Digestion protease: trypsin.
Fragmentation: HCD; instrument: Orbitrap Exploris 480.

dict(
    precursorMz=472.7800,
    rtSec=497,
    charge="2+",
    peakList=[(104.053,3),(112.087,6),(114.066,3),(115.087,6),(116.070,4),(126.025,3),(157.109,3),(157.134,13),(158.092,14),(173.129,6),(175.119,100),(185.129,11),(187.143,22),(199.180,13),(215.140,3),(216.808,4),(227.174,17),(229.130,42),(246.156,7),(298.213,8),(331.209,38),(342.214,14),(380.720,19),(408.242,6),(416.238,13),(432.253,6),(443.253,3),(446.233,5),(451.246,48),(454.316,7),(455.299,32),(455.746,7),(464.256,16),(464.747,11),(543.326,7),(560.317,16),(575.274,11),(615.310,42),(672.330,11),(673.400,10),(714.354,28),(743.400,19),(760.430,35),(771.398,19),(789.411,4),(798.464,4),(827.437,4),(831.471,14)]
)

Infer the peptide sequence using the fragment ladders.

Precursor (2+) at m/z 472.7800: neutral mass 943.545 Da.

From the C-terminus, the y series, with water plus one proton (19.018) as its origin:
y1 175.119: +156.101 = R
y3 432.253: +257.134 = perhaps A + W, or E + K, or R + T (order unknown)
y4 560.317: +128.064 = Q
y5 673.400: +113.083 = L/I
y6 760.430: +87.030 = S
y7 831.471: +71.041 = A
MH+ - last y ion: 113.08 = L/I

That gives LASLQ(257.134 Da)R; these steps do not settle the rest. Each L may be isoleucine.

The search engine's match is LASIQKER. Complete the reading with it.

257.134: KE, 257.138 by calculation
Whole peptide: calculated 943.545 Da, measured 943.545.

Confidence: 99%
Assignments: 175.119 y1; 432.253 y3; 560.317 y4; 673.400 y5; 760.430 y6; 380.720 y6++; 831.471 y7; 416.238 y7++; 185.129 b2; 157.109 y1-H2O; 158.092 y1-NH3; 743.400 y6-NH3; 157.134 a2; 112.087 Imm-R-NH3
Probable second peptide in the scan: TLREDGVR [z=2] - 215.140 b2; 331.209 y3; 446.233 y4; 615.310 b5; 672.330 b6; 771.398 b7